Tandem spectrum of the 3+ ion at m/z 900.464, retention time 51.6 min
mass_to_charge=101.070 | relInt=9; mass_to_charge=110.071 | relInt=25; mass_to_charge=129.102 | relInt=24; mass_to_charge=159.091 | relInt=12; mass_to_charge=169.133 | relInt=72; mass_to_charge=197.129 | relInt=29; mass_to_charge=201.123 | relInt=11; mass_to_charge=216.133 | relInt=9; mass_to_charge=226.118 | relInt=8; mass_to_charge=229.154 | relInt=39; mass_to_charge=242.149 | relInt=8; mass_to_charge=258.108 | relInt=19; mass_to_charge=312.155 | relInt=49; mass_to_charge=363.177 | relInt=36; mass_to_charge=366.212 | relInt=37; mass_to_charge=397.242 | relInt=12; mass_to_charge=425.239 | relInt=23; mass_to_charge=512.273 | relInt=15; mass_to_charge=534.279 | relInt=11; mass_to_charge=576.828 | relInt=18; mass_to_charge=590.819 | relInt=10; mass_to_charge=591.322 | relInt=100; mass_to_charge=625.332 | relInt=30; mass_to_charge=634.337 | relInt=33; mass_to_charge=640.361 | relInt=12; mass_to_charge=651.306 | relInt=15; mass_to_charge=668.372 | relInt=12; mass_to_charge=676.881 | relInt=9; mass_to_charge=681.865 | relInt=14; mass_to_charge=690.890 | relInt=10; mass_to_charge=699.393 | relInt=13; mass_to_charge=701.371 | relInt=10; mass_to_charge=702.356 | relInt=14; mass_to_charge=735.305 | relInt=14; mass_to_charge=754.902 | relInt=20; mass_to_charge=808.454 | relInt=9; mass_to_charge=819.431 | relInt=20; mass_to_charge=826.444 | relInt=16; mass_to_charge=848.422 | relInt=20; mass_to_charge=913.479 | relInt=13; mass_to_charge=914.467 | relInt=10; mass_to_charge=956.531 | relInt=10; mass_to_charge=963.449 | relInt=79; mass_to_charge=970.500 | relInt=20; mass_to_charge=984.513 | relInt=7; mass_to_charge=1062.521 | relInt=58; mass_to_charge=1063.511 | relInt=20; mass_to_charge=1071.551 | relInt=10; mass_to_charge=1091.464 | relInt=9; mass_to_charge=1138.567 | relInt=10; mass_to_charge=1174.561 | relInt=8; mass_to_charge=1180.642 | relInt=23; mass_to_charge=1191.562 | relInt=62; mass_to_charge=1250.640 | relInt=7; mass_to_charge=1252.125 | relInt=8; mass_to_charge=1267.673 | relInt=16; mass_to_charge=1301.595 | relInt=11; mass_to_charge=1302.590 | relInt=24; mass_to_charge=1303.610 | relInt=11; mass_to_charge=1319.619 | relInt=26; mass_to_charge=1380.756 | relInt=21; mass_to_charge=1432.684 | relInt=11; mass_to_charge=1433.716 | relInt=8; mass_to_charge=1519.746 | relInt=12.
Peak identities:
101.070  imm. Q
110.071  imm. H
159.091  imm. W
169.133  a2
197.129  b2
201.123  LS internal
216.133  SK internal
226.118  QP internal
229.154  y2
242.149  LQ internal
258.108  QE internal
312.155  b3
363.177  PQH internal
366.212  y3
397.242  a4
425.239  b4
512.273  b5
534.279  b10++
590.819  b11++
591.322  y5
625.332  b12-H2O++
634.337  b12++
640.361  b6
651.306  y11-H2O++
681.865  b13-H2O++
690.890  b13++
702.356  y6-NH3
754.902  b14++
819.431  b15++
826.444  b7
848.422  y7
913.479  b8
963.449  y8
970.500  b9
1062.521  y9
1180.642  b11
1191.562  y10
1250.640  b12-NH3
1252.125  y22++
1267.673  b12
1301.595  y11-H2O
1302.590  y11-NH3
1319.619  y11
1380.756  b13
1432.684  y12
1519.746  y13
Shortlist:
  PVDLSKWSGPLSLQEVDEQPQHPL (0.99)
Modified residues: none
Molecular formula: C121H187N31O39
Calculated mass: 2698.3602 Da
Intensity explained: 84%
Bonds covered: 19 of 23
Source protein: Phosphatidylethanolamine-binding protein 1 (PEBP1, P30086)
Protein positions: 2-25
Organism: Homo sapiens
Neutral mass: 2698.370 Da

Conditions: Taxon: Homo sapiens. These are HCD spectra.